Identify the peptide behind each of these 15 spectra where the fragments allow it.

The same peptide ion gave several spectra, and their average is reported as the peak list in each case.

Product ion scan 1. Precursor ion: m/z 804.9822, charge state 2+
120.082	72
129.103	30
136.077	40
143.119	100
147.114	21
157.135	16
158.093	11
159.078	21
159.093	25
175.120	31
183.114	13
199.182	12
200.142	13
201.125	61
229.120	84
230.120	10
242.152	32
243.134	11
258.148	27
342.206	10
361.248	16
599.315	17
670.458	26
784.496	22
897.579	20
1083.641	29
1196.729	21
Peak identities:
mz,ion
147.114,y1
361.248,y3
670.458,y6
784.496,y7
897.579,y8
1083.641,y9
1196.729,y10
229.120,b2
129.103,y1-H2O
201.125,a2
230.120,b2 M+1
Suggested sequence: DLALIE(+57.02)INPLVITK, very strong, 98%
Mods: carbamidomethylation on E6 | Calculated monoisotopic mass: 1607.9498 Da | Source protein: Succinate--CoA ligase [ADP-forming] subunit beta (sucC, P0A836) | Taxon: Escherichia coli

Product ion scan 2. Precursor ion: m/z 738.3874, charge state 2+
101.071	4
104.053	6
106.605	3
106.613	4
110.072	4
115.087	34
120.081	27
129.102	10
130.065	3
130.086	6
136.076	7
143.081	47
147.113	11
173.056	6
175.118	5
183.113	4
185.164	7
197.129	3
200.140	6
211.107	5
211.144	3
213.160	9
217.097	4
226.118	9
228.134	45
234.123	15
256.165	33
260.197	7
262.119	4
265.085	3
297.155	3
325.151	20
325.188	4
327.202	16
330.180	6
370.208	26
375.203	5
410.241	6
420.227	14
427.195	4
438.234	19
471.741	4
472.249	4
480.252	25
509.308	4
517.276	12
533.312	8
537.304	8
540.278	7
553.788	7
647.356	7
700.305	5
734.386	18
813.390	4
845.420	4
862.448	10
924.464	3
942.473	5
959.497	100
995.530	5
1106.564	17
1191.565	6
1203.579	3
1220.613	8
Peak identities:
mz,ion
147.113,y1
260.197,y2
420.227,y3
533.312,y4
647.356,y5
734.386,y6
862.448,y7
959.497,y8
480.252,y8²⁺
1106.564,y9
553.788,y9²⁺
1220.613,y10
143.081,b1
256.165,b2
370.208,b3
517.276,b4
129.102,y1-H2O
130.086,y1-NH3
845.420,y7-NH3
942.473,y8-NH3
471.741,y8-NH3²⁺
1203.579,y10-NH3
115.087,a1
200.140,int(LN-CO)
226.118,int(PQ)
228.134,int(LN)
234.123,int(NF-CO)
262.119,int(NF)
375.203,int(LNF)
427.195,int(PQSN)
472.249,int(LNFP)
540.278,int(PQSNL)
700.305,int(PQSNLC(+57.02))
101.071,imm Q
120.081,imm F
Suggested sequence: (+43.01)-VLNFPQSNLC(+57.02)LK, very strong, 99%
Mods: carbamylation on the N-terminus and carbamidomethylation on C10 | Calculated monoisotopic mass: 1474.7602 Da | Source protein: Phytase AppA (appA, P07102) | Taxon: Escherichia coli

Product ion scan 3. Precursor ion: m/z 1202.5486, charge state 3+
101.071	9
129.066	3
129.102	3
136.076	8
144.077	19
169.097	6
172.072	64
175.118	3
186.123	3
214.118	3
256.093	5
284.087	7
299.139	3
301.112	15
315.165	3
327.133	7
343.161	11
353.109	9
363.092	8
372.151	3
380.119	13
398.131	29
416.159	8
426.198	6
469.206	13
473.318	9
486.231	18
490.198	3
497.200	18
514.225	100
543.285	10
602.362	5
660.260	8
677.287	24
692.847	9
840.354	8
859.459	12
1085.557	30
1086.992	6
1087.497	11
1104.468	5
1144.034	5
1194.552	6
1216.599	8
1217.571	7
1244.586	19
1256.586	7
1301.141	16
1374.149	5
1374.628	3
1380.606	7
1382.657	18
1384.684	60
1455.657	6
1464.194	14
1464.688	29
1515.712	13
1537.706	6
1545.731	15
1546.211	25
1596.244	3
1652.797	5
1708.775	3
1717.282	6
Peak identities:
mz,ion
473.318,y4
602.362,y5
859.459,y8
1085.557,y10
543.285,y10²⁺
1216.599,y11
1384.684,y13
692.847,y13²⁺
1515.712,y14
1652.797,y15
1086.992,y19²⁺
1244.586,y22²⁺
1301.141,y23²⁺
1382.657,y24²⁺
1464.194,y25²⁺
372.151,b3
129.102,y1-H2O
1374.149,y24-NH3²⁺
1455.657,y25-NH3²⁺
101.071,a1
343.161,int(ENV)
136.076,imm Y
1087.497,y19²⁺ M+1
1464.688,y25²⁺ M+1
Suggested sequence: QENVY(+44.99)YYITTLNENYHMPAMPEGAEEGIRK, moderate, 80%; alternatively QENVYY(+44.99)YITTLNENYHMPAMPEGAEEGIRK, very weak, 10%
Source protein: Pyruvate dehydrogenase E1 component (aceE, P0AFG8) | Taxon: Escherichia coli

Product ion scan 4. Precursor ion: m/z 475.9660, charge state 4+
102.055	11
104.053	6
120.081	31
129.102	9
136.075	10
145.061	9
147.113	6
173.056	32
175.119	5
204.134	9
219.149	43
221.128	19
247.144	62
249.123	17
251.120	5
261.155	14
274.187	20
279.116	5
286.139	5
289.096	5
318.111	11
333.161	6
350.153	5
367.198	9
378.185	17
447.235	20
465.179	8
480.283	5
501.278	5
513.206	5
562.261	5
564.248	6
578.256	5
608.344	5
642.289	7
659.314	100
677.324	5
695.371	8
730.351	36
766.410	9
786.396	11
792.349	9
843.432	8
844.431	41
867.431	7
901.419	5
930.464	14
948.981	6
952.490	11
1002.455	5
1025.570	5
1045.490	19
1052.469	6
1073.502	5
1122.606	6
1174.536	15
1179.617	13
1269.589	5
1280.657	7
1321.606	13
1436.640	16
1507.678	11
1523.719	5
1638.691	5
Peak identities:
mz,ion
147.113,y1
261.155,y2
447.235,y3
562.261,y4
659.314,y5
730.351,y6
843.432,y7
930.464,y8
1045.490,y9
1174.536,y10
1321.606,y11
1436.640,y12
1507.678,y13
247.144,b2
129.102,y1-H2O
642.289,y5-NH3
792.349,b7-CH4SO
219.149,a2
513.206,int(PDWN)
102.055,imm E
104.053,imm M
120.081,imm F
Suggested sequence: VFM(+15.99)ADFEDSLAPDWNK, very strong, 99%
Mods: oxidation on M3 | Calculated monoisotopic mass: 1899.8349 Da | Source protein: Malate synthase A (aceB, P08997) | Taxon: Escherichia coli

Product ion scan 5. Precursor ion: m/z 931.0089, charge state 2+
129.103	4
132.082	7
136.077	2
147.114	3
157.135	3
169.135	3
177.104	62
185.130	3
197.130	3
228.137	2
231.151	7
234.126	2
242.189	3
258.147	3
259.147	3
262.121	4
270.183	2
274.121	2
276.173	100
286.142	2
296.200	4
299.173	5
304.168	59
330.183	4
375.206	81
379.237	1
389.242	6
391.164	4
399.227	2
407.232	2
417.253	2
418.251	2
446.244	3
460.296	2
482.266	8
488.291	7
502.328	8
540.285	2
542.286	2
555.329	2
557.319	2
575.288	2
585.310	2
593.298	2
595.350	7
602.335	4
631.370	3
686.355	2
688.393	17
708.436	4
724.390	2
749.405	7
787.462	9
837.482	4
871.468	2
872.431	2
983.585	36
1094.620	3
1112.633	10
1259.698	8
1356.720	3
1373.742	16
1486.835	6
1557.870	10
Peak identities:
mz,ion
147.114,y1
389.242,y3
502.328,y4
631.370,y5
688.393,y6
787.462,y7
983.585,y9
1112.633,y10
1259.698,y11
1373.742,y12
1486.835,y13
1557.870,y14
304.168,b2
375.206,b3
488.291,b4
602.335,b5
749.405,b6
129.103,y1-H2O
258.147,y2-H2O
1094.620,y10-H2O
1356.720,y12-NH3
585.310,b5-NH3
177.104,a1
276.173,a2
460.296,a4
157.135,int(AI-CO)
169.135,int(PV-CO)
185.130,int(AI)
197.130,int(PV)
228.137,int(IN)
234.126,int(NF-CO)
262.121,int(NF)
286.142,int(VGE)
296.200,int(PVV)
299.173,int(AIN)
391.164,int(NFE)
399.227,int(VGEI)
446.244,int(AINF)
482.266,int(PVVGE)
595.350,int(PVVGEI)
Suggested sequence: (+57.02)-FVAINFEPVVGEILEK, very strong, 99%
Mods: carbamidomethylation on the N-terminus | Calculated monoisotopic mass: 1860.0033 Da | Source protein: tRNA sulfurtransferase (thiI, P77718) | Taxon: Escherichia coli

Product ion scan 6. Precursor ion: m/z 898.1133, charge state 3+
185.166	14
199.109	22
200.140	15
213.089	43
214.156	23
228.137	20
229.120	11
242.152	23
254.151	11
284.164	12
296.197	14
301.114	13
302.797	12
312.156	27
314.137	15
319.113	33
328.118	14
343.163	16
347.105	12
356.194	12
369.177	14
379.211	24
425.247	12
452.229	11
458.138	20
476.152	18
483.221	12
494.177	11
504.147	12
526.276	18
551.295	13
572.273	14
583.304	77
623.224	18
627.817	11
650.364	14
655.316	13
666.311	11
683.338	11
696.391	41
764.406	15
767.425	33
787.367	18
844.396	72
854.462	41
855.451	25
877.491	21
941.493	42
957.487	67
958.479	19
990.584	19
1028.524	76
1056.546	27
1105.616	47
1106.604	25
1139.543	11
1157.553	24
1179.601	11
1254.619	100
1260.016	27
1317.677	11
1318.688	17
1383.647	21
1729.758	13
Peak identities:
mz,ion
379.211,y3
526.276,y4
583.304,y5
696.391,y6
767.425,y7
854.462,y8
941.493,y9
1028.524,y10
1157.553,y11
1254.619,y12
627.817,y12²⁺
1383.647,y13
1139.543,y11-H2O
683.338,y13-H2O²⁺
356.194,b7-NH3²⁺
242.152,int(ALG)
301.114,int(NDA)
314.137,int(PES)
343.163,int(LND)
855.451,y8 M+1
Suggested sequence: GKLSLNDASLFYEPESSSALGFGFR, strong, 90%
Mods: none | Calculated monoisotopic mass: 2691.3180 Da | Source protein: Elongation factor 4 (lepA, P60785) | Taxon: Escherichia coli

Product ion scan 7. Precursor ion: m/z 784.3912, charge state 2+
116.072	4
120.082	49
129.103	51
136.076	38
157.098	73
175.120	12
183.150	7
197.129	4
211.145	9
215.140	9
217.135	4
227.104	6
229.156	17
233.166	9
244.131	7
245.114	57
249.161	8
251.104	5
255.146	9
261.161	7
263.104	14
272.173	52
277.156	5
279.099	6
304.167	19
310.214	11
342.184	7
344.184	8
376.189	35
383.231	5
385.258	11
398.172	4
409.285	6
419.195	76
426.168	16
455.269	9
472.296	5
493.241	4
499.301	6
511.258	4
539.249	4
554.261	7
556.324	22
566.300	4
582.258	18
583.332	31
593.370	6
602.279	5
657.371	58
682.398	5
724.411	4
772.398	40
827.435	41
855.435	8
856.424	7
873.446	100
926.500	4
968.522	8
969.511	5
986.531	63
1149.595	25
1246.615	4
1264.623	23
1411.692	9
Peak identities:
mz,ion
175.120,y1
272.173,y2
385.258,y3
499.301,y4
556.324,y5
657.371,y6
772.398,y7
873.446,y8
986.531,y9
1149.595,y10
1264.623,y11
1411.692,y12
157.098,b1
304.167,b2
419.195,b3
582.258,b4
255.146,y2-NH3
855.435,y8-H2O
856.424,y8-NH3
968.522,y9-H2O
969.511,y9-NH3
566.300,y10-H2O²⁺
1246.615,y11-H2O
129.103,a1
554.261,a4
183.150,int(LP-CO)
197.129,int(LT-H2O)
211.145,int(LP)
215.140,int(LT)
249.161,int(YL-CO)
251.104,int(DY-CO)
263.104,int(FD)
277.156,int(YL)
279.099,int(DY)
426.168,int(FDY)
539.249,int(FDYL)
120.082,imm F
136.076,imm Y
Suggested sequence: (+43.01)-LFDYLTDTGNLPR, very strong, 99%
Mods: carbamylation on the N-terminus | Calculated monoisotopic mass: 1566.7678 Da | Source protein: Bacterial non-heme ferritin (ftnA, P0A998) | Taxon: Escherichia coli

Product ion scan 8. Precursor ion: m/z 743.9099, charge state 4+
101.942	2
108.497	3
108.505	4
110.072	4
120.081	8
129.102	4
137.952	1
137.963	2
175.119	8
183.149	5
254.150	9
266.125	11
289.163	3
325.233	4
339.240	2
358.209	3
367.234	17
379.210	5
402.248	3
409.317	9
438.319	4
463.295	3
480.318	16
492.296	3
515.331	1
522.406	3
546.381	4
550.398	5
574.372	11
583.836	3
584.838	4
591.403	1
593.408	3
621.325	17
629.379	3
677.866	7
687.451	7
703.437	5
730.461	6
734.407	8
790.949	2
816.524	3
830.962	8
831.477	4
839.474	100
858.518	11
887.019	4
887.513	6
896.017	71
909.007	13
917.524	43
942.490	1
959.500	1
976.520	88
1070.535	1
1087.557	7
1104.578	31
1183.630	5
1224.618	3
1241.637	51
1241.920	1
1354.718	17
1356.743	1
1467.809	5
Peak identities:
mz,ion
175.119,y1
289.163,y2
402.248,y3
515.331,y4
629.379,y5
976.520,y8
1104.578,y9
1241.637,y10
621.325,y10²⁺
1354.718,y11
677.866,y11²⁺
1467.809,y12
734.407,y12²⁺
790.949,y13²⁺
839.474,y14²⁺
896.017,y15²⁺
959.500,y8-NH3
1087.557,y9-NH3
1224.618,y10-NH3
830.962,y14-NH3²⁺
887.019,y15-H2O²⁺
887.513,y15-NH3²⁺
266.125,int(HQ)
339.240,int(KIP)
379.210,int(IHQ)
492.296,int(LIHQ)
574.372,int(PLLIH)
110.072,imm H
831.477,y14-NH3²⁺ M+1
Suggested sequence: M(+15.99)VELLHEWKIPLLIHQPSYNLLNR, strong, 90%; alternatively MVELLHEW(+15.99)KIPLLIHQPSYNLLNR, very weak, 10%
Mods: oxidation on M1 | Calculated monoisotopic mass: 2971.6106 Da

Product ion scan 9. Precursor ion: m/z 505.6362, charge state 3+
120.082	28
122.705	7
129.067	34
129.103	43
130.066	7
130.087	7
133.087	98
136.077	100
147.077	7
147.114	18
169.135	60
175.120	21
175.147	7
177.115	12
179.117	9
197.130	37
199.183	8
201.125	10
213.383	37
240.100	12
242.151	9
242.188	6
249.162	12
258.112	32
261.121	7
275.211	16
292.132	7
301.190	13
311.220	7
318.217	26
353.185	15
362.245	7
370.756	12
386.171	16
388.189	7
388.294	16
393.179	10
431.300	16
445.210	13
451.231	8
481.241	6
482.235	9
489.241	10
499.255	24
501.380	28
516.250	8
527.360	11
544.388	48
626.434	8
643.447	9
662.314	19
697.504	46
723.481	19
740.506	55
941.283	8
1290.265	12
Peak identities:
mz,ion
147.114,y1
318.217,y2
431.300,y3
544.388,y4
643.447,y5
740.506,y6
370.756,y6²⁺
129.067,b2
258.112,b3
386.171,b4
499.255,b5
662.314,b6
129.103,y1-H2O
130.087,y1-NH3
301.190,y2-NH3
527.360,y4-NH3
626.434,y5-NH3
723.481,y6-NH3
362.245,y6-NH3²⁺
240.100,b3-H2O
481.241,b5-H2O
482.235,b5-NH3
169.135,int(PV-CO)
197.130,int(PV)
242.151,int(QI)
136.077,imm Y
Suggested sequence: GAEQIYIPVLIK(+43.01)K, very strong, 99%
Mods: carbamylation on K12 | Calculated monoisotopic mass: 1513.8868 Da | Source protein: Tryptophanase (tnaA, P0A853) | Taxon: Escherichia coli

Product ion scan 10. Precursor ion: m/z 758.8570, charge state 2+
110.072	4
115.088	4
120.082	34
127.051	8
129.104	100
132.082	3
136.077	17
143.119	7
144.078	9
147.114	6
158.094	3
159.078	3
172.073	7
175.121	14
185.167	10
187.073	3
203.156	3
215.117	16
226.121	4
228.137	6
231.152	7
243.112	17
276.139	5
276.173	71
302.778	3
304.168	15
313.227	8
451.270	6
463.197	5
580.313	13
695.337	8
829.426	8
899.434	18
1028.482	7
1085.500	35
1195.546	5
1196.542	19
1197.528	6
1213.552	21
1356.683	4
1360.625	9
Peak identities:
mz,ion
175.121,y1
451.270,y3
580.313,y4
695.337,y5
899.434,y7
1028.482,y8
1085.500,y9
1213.552,y10
1360.625,y11
304.168,b2
158.094,y1-NH3
1195.546,y10-H2O
1196.542,y10-NH3
129.104,a1
276.173,a2
159.078,int(GE-CO)
187.073,int(GE)
276.139,int(FQ)
120.082,imm F
136.077,imm Y
1197.528,y10-NH3 M+1
Suggested sequence: (+57.02)-VFQGEGFDEYLR, very strong, 99%
Mods: carbamidomethylation on the N-terminus | Calculated monoisotopic mass: 1515.6994 Da | Source protein: Ribosomal RNA large subunit methyltransferase E (rlmE, P0C0R7) | Taxon: Escherichia coli

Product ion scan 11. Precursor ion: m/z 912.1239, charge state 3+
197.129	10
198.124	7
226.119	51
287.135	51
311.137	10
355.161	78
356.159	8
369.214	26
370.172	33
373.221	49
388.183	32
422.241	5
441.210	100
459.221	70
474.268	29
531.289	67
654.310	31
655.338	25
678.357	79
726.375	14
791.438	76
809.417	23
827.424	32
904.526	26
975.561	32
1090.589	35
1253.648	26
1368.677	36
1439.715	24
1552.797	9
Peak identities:
mz,ion
373.221,y3
474.268,y4
531.289,y5
678.357,y6
791.438,y7
904.526,y8
975.561,y9
1090.589,y10
1253.648,y11
1368.677,y12
1439.715,y13
1552.797,y14
197.129,int(PV)
198.124,int(PQ-CO)
226.119,int(PQ)
355.161,int(PQE)
369.214,int(TAPV)
654.310,int(PQELAD)
356.159,int(PQE) M+1
Suggested sequence: (+58.01)-TQTAPVATPQELADYDAIIFGTPTR, very strong, 99%
Mods: carboxymethylation on the N-terminus | Calculated monoisotopic mass: 2733.3497 Da | Source protein: NAD(P)H dehydrogenase (quinone) (wrbA, P0A8G6) | Taxon: Escherichia coli

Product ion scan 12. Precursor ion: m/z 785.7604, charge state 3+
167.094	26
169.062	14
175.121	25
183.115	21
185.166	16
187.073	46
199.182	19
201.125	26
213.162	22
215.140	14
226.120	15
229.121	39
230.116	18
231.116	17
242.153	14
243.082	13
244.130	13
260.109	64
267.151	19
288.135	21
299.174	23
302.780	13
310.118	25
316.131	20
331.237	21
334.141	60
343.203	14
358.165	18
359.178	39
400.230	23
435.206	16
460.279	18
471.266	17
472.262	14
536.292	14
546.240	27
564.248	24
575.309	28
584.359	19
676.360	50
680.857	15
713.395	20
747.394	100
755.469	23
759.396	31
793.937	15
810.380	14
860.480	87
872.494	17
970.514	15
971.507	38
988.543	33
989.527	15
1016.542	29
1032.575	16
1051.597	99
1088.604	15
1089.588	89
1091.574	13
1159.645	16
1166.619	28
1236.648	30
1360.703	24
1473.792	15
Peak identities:
mz,ion
175.121,y1
400.230,y3
471.266,y4
584.359,y5
713.395,y6
1051.597,y9
1166.619,y10
1360.703,y11
680.857,y11²⁺
1473.792,y12
793.937,y13²⁺
229.121,b2
575.309,y10-NH3²⁺
201.125,a2
299.174,int(NAI)
358.165,int(DLE)
536.292,int(LIH(+57.02)D)
Suggested sequence: LDLENAILIH(+57.02)DPQLELAPQR, very strong, 98%
Mods: carbamidomethylation on H10 | Calculated monoisotopic mass: 2354.2594 Da | Source protein: CDP-diacylglycerol--serine O-phosphatidyltransferase PssA (pssA, P23830) | Taxon: Escherichia coli

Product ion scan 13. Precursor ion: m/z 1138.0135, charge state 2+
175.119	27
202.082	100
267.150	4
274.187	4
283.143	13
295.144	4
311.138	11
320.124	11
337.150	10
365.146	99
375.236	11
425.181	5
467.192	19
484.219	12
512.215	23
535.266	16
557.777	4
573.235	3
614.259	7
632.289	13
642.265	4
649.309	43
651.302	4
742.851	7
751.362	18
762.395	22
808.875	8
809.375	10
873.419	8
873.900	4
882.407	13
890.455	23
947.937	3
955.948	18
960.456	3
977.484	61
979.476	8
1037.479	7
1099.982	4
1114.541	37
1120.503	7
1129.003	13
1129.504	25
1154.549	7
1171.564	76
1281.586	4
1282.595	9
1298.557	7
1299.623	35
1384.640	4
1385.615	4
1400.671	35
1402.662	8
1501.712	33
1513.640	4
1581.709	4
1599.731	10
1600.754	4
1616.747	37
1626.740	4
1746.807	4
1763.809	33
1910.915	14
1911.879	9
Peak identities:
mz,ion
175.119,y1
274.187,y2
375.236,y3
535.266,y5
649.309,y6
762.395,y7
890.455,y8
977.484,y9
1114.541,y10
557.777,y10²⁺
1171.564,y11
1299.623,y12
1400.671,y13
1501.712,y14
751.362,y14²⁺
1616.747,y15
808.875,y15²⁺
1763.809,y16
882.407,y16²⁺
955.948,y17²⁺
1037.479,y18²⁺
202.082,b2
365.146,b3
512.215,b4
1298.557,b11
1513.640,b13
632.289,y6-NH3
873.419,y8-NH3
960.456,y9-NH3
1154.549,y11-NH3
1282.595,y12-NH3
742.851,y14-NH3²⁺
1599.731,y15-NH3
1746.807,y16-NH3
873.900,y16-NH3²⁺
642.265,b5-NH3
337.150,a3
484.219,a4
1129.003,prec-H2O²⁺
1129.504,prec-NH3²⁺
267.150,int(FF-CO)
283.143,int(YF-CO)
295.144,int(FF)
311.138,int(YF)
425.181,int(NYF)
573.235,int(YFFD)
809.375,y15²⁺ M+1
1600.754,y15-NH3 M+1
Suggested sequence: SNYFFDTTQGHSQINGCTVR, very strong, 99%
Mods: none | Calculated monoisotopic mass: 2274.0124 Da | Source protein: Tryptophanase (tnaA, P0A853) | Taxon: Escherichia coli

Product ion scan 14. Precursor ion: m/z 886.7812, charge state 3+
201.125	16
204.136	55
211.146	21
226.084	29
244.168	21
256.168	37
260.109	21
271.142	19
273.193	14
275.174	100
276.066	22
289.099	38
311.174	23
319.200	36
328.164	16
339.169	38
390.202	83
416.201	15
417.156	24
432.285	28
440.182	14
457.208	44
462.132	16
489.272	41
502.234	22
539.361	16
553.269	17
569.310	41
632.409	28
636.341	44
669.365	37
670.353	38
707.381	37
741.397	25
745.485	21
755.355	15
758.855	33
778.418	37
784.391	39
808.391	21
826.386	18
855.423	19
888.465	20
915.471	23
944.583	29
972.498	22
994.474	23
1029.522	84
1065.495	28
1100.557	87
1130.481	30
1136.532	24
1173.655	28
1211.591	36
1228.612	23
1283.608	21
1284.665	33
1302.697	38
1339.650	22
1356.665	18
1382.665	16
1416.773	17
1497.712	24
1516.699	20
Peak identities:
mz,ion
319.200,y3
432.285,y4
273.193,y5²⁺
632.409,y6
745.485,y7
944.583,y9
1173.655,y11
1302.697,y12
271.142,b2
328.164,b3
457.208,b4
669.365,b6
784.391,b7
855.423,b8
1130.481,b10
1356.665,b12
201.125,y2-NH3
440.182,b4-NH3
553.269,b5-NH3
1339.650,b12-NH3
462.132,int(DACD(+57.02))
502.234,int(CD(+57.02)LI)
Suggested sequence: (+57.02)-VNGELVDACD(+57.02)LIENDAQLSIITAK, strong, 95%
Mods: carbamidomethylation on the N-terminus and carbamidomethylation on D10 | Calculated monoisotopic mass: 2657.3218 Da | Source protein: Threonine--tRNA ligase (thrS, P0A8M3) | Taxon: Escherichia coli

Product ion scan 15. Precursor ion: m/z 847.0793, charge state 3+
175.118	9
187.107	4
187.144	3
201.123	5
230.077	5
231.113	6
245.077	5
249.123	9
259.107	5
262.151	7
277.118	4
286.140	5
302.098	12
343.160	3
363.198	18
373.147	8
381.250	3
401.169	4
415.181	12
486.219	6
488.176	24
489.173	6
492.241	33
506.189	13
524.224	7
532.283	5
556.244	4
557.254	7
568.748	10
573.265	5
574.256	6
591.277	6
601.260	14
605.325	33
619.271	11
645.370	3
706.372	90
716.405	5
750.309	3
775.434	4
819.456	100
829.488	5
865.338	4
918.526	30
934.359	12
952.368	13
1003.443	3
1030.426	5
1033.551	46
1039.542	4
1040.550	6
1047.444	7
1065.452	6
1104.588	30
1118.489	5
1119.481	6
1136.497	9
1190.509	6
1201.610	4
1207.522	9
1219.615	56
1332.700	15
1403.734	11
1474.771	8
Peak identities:
mz,ion
175.118,y1
262.151,y2
363.198,y3
492.241,y4
605.325,y5
706.372,y6
819.456,y7
918.526,y8
1033.551,y9
1104.588,y10
1219.615,y11
1332.700,y12
1403.734,y13
1474.771,y14
277.118,b2
506.189,b4
619.271,b5
750.309,b6
865.338,b7
952.368,b8
1065.452,b9
1136.497,b10
1207.522,b11
1201.610,y11-H2O
259.107,b2-H2O
373.147,b3-H2O
488.176,b4-H2O
601.260,b5-H2O
934.359,b8-H2O
1047.444,b9-H2O
1118.489,b10-H2O
1190.509,b11-NH3
249.123,a2
591.277,a5
201.123,int(SI)
230.077,int(ND)
286.140,int(ADV)
302.098,int(DAD)
343.160,int(NDI)
401.169,int(DADV)
415.181,int(LDAD)
489.173,b4-H2O M+1
1119.481,b10-H2O M+1
Suggested sequence: EFNDIMDSIAALDADVITIETSR, very strong, 99%
Mods: none | Calculated monoisotopic mass: 2538.2159 Da | Source protein: 5-methyltetrahydropteroyltriglutamate--homocysteine methyltransferase (metE, P25665) | Taxon: Escherichia coli

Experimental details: The sample originates from Escherichia coli. Fragmentation | HCD.